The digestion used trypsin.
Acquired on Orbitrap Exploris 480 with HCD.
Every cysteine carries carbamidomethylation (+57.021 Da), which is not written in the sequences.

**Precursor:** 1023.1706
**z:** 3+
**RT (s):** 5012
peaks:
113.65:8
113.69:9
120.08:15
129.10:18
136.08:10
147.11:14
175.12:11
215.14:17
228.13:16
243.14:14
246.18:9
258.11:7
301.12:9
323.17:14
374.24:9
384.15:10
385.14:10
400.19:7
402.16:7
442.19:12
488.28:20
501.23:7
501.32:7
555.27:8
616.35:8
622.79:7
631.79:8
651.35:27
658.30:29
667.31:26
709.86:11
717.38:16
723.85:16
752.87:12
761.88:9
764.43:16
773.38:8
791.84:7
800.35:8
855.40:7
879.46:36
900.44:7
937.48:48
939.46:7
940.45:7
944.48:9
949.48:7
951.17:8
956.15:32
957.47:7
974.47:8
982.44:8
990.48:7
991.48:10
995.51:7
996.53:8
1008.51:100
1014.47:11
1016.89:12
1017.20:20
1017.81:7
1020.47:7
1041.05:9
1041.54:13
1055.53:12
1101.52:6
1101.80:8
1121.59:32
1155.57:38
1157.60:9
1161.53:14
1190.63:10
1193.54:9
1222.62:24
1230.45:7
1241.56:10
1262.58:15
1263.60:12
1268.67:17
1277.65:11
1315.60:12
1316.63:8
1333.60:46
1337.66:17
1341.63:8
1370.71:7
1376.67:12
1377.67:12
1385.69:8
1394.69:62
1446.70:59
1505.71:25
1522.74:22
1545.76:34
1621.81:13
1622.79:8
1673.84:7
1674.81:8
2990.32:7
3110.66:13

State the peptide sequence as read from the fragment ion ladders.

The neutral mass of the precursor (m/z 1023.1706, 3+) is 3066.490 Da.

y ladder, starting at 19.018 for water plus a proton, read from the C-terminus:
y1 147.11: +128.09 = K
y2 246.18: +99.07 = V
y3 374.24: +128.06 = Q
y4 488.28: +114.04 = N
y5 651.35: +163.07 = Y
y6 764.43: +113.08 = L/I
y7 879.46: +115.03 = D
y8 1008.51: +129.05 = E
y9 1121.59: +113.08 = L/I
y10 1222.62: +101.03 = T
y11 1337.66: +115.04 = D
y12 1394.69: +57.03 = G
y13 1522.74: +128.05 = Q
y14 1621.81: +99.07 = V
Step from the final y ion to the whole peptide (MH+): 1445.69 = an unassigned stretch

The b series is read from the N-terminus and starts from a proton (1.007):
b2 243.14: +242.13 = possibly E + L/I, or K + N
b? 1014.47: +771.33 = an unassigned stretch
b? 1161.53: +147.06 = F
b? 1262.58: +101.05 = T
b? 1333.60: +71.02 = A
b? 1446.70: +113.10 = L/I
b? 1545.76: +99.06 = V
b? 1673.84: +128.08 = Q

That gives [242.13 Da][771.33 Da]FTALVQGDTLEDLYNQVK; these steps do not settle the rest. L = Leu or Ile.

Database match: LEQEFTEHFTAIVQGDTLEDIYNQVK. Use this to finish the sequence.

LE weighs 242.127, for the gap of 242.13.
QEFTEH weighs 771.319, for the gap of 771.33.
Peptide mass: 3066.482 Da (calculated).

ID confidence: 99%
Peaks accounted for: imm(F) = 120.08, y1-H2O = 129.10, imm(Y) = 136.08, y1 = 147.11, a2 = 215.14, internal-VQ = 228.13, b2 = 243.14, y2 = 246.18, internal-EQ = 258.11, internal-QGD = 301.12, y3 = 374.24, internal-QGDT = 402.16, y4 = 488.28, b10-H2O++ = 622.79, b10++ = 631.79, y5 = 651.35, b11-H2O++ = 658.30, b11++ = 667.31, b12++ = 723.85, y13-H2O++ = 752.87, y13++ = 761.88, y6 = 764.43, b13++ = 773.38, y7 = 879.46, y8-H2O = 990.48, y8-NH3 = 991.48, y8 = 1008.51, b8 = 1014.47, y9 = 1121.59, b9 = 1161.53, y10 = 1222.62, b10 = 1262.58, b11-H2O = 1315.60, b11 = 1333.60, y11 = 1337.66, y12-H2O = 1376.67, y12-NH3 = 1377.67, y12 = 1394.69, b12 = 1446.70, y13-NH3 = 1505.71, y13 = 1522.74, b13 = 1545.76, y14 = 1621.81, b14 = 1673.84